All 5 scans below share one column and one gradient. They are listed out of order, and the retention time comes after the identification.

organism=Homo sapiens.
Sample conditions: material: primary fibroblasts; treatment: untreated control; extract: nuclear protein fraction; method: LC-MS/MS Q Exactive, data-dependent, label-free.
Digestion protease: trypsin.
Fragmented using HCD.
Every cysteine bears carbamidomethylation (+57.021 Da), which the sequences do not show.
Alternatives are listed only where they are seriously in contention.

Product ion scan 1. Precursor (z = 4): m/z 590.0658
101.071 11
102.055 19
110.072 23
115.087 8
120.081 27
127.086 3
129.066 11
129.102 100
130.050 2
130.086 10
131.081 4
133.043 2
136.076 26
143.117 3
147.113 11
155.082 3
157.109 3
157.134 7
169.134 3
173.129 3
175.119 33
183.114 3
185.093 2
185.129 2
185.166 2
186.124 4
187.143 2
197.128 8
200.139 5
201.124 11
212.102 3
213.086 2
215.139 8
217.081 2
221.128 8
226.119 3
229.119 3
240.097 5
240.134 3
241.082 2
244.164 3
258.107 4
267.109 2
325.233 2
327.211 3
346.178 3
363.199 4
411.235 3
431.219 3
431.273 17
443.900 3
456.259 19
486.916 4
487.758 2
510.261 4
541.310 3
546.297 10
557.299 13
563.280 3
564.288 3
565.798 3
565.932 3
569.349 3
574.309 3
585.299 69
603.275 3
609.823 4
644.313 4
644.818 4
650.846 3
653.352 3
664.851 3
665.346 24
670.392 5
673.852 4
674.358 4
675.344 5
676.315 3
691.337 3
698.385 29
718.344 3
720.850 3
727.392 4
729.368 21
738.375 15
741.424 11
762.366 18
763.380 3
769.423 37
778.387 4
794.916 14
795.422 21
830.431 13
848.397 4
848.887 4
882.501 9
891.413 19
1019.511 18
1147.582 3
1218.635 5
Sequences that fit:
#1 RVAEELALEQAKKESEDQKR, 0.99
Fragment matches:
ion	m/z
immonium Q	101.071
immonium E	102.055
b2-17(2+)	120.081
y1-18	157.109
int. LA-28	157.134
y1	175.119
int. LA	185.129
int. AK	200.139
int. ES	217.081
int. EQ-18	240.097
int. EQ	258.107
b3	327.211
y3	431.273
b4	456.259
y8(2+)	510.261
y4	546.297
y9-17(2+)	565.798
y9(2+)	574.309
b5	585.299
y10(2+)	609.823
y11-18(2+)	664.851
y11-17(2+)	665.346
a6	670.392
y11(2+)	673.852
y11(2+) isotope	674.358
y5	675.344
b6	698.385
y12-18(2+)	729.368
y12(2+)	738.375
a7	741.424
y6	762.366
b7	769.423
y13(2+)	794.916
y13(2+) isotope	795.422
y14(2+)	830.431
b8	882.501
y7	891.413
y8	1019.511
y10	1218.635
RT: 17.1 min

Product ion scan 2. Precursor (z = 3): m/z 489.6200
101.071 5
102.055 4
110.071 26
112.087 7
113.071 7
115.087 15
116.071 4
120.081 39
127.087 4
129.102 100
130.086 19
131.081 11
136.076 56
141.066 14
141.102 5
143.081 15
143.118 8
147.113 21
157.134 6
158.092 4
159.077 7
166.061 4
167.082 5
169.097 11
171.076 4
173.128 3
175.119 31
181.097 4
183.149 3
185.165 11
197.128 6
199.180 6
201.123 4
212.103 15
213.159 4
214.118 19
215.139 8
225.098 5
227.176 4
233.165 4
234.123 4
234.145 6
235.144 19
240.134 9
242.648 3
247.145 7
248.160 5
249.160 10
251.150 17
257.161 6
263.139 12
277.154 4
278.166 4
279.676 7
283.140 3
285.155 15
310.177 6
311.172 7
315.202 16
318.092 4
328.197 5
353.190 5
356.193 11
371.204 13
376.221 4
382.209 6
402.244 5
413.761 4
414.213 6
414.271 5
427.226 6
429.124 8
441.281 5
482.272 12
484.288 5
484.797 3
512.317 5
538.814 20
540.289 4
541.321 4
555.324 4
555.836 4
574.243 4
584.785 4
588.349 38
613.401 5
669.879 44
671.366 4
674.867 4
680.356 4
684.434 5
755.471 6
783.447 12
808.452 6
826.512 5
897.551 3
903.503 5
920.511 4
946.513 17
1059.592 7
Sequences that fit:
#1 KYVIYIERVQR, 0.99
Fragment matches:
ion	m/z
immonium Q	101.071
immonium E	102.055
immonium R-17	112.087
immonium Y	136.076
y1-17	158.092
y1	175.119
y4(2+)	279.676
int. YVI	376.221
y3	402.244
y7(2+)	482.272
y8(2+)	538.814
y4-17	541.321
y9(2+)	588.349
y10(2+)	669.879
y6-17	783.447
y7-17	946.513
y8-17	1059.592
RT: 31.6 min

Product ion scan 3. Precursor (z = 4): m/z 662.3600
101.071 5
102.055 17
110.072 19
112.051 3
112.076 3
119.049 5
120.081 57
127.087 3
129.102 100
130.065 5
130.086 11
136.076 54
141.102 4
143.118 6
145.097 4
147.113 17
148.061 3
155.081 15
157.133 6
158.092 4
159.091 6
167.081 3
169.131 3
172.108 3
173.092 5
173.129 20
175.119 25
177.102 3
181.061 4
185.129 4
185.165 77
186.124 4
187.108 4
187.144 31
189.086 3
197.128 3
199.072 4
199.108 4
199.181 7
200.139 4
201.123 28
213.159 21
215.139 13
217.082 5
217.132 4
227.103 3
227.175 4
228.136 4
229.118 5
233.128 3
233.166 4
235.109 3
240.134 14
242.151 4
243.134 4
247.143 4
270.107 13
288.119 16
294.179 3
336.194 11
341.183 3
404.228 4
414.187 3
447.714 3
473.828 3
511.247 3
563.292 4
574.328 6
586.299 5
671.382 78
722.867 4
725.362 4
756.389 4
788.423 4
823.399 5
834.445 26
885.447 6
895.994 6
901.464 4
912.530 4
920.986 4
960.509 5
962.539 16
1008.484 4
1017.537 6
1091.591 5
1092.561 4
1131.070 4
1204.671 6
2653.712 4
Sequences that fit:
#1 VIATDINESKLQ[Deamidated]ELEKYPGIQTR, 0.85
Fragment matches:
ion	m/z
immonium Q	101.071
immonium E	102.055
immonium Y	136.076
y1-17	158.092
y1	175.119
a2	185.165
b2	213.159
int. ATD-18	270.107
int. ATD	288.119
y6(2+)	336.194
y3	404.228
y5	574.328
y6	671.382
y12-18(2+)	722.867
y13(2+)	788.423
y7	834.445
y15(2+)	895.994
y16(2+)	960.509
y8	962.539
y17(2+)	1017.537
y9	1091.591
y10	1204.671
RT: 126.2 min

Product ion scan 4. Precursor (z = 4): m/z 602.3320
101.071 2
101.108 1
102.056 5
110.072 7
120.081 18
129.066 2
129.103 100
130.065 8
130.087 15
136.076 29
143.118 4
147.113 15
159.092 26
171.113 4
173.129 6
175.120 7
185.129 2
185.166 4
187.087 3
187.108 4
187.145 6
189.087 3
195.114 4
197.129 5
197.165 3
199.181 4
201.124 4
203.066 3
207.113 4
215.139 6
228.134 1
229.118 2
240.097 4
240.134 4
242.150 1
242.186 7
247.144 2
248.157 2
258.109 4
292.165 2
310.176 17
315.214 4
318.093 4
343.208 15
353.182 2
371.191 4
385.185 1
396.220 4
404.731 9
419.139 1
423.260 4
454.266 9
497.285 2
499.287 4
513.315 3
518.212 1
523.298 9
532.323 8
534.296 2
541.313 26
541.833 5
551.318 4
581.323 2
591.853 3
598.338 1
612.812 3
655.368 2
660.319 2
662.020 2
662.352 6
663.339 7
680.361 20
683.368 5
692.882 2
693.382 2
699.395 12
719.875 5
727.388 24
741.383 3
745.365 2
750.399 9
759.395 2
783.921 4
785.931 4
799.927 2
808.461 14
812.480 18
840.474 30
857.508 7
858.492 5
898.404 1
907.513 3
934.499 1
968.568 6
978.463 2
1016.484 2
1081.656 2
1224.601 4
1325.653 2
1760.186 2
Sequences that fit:
#1 RSVPTWLKLTSDDVKEQIYK, 0.99
Fragment matches:
ion	m/z
immonium Q	101.071
immonium K	101.108
immonium E	102.056
y1-18	129.103
y1-17	130.087
immonium Y	136.076
y1	147.113
immonium W	159.092
int. SV	187.108
int. LT-28	187.145
int. TS	189.087
int. VP	197.129
int. SD	203.066
int. LT	215.139
int. EQ-18	240.097
int. QI	242.150
int. LK	242.186
int. EQ	258.109
y2-18	292.165
y2	310.176
a3	315.214
int. SDD	318.093
b3	343.208
int. EQI-18	353.182
int. EQI	371.191
int. PTW	385.185
y6-17(2+)	396.220
y6(2+)	404.731
int. TSDD	419.139
y3	423.260
y7(2+)	454.266
int. KEQI	499.287
a5	513.315
b5-18	523.298
b9-18(2+)	532.323
y4-17	534.296
b5	541.313
y4	551.318
b10(2+)	591.853
y10(2+)	612.812
b17(3+)	662.020
y5-18	662.352
y11(2+)	663.339
y5	680.361
b12(2+)	692.882
b12(2+) isotope	693.382
a6	699.395
y12(2+)	719.875
b6	727.388
b13-18(2+)	741.383
b13(2+)	750.399
y13(2+)	783.921
b14(2+)	799.927
y6	808.461
a7	812.480
b7	840.474
b8	968.568
b9	1081.656
y10	1224.601
y11	1325.653
RT: 117.3 min

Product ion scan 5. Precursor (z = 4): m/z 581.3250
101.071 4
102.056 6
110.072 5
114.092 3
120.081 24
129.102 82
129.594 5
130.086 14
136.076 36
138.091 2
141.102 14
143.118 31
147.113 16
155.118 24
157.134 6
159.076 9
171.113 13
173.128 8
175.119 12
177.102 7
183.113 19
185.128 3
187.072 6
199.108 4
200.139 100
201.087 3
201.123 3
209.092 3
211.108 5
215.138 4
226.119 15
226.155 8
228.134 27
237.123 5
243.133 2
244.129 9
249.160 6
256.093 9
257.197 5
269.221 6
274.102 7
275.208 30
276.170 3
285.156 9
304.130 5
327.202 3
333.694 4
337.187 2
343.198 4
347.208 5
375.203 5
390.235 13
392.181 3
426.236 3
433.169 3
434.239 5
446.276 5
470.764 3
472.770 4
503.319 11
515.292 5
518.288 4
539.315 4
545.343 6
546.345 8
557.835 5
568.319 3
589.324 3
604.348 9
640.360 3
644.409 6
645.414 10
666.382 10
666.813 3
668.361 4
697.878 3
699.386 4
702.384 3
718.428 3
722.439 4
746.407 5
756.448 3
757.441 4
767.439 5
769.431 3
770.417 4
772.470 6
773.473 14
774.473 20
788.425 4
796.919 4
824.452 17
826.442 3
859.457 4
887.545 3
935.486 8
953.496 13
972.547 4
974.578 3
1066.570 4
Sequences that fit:
#1 NIGLGFKTPKEAIEGTYIDKK, 0.99
Fragment matches:
ion	m/z
immonium E	102.056
immonium F	120.081
y1-18	129.102
y2-17(2+)	129.594
y1-17	130.086
immonium Y	136.076
int. IG-28	143.118
y1	147.113
int. AI-28	157.134
int. GT	159.076
int. IG	171.113
int. AI	185.128
int. EG	187.072
int. TP	199.108
a2	200.139
int. EA	201.087
b2-17	211.108
int. IE-28	215.138
int. PK	226.155
b2	228.134
int. IE	243.133
int. DK	244.129
y2-18	257.197
y2	275.208
int. FK	276.170
b3	285.156
int. KTP	327.202
y5(2+)	333.694
int. GLGF	375.203
y3	390.235
int. YID	392.181
int. PKEA	426.236
int. GFKT	434.239
int. LGFK	446.276
y4	503.319
int. PKEAI	539.315
y5	666.382
int. PKEAIE	668.361
y12(2+)	697.878
y13(2+)	746.407
y7	824.452
y8-18	935.486
y8	953.496
y9	1066.570
RT: 92.7 min